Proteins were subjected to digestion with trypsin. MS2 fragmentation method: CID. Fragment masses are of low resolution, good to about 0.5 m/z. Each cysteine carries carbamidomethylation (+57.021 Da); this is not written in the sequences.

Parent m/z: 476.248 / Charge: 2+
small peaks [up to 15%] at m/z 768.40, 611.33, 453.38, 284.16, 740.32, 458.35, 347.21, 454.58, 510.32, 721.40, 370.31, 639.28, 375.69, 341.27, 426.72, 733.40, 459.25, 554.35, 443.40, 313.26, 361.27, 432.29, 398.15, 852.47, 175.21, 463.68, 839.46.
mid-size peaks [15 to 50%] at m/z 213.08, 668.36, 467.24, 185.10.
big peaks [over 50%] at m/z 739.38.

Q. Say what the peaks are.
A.
  175.21 y1
  453.38 y3
  611.33 y5
  668.36 y6
  739.38 y7
  213.08 b2
  284.16 b3
  341.27 b4
  721.40 y7-H2O
  185.10 a2
  467.24 p-H2O++
  740.32 y7 iso1

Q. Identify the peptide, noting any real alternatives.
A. VIAGGTYDR 0.99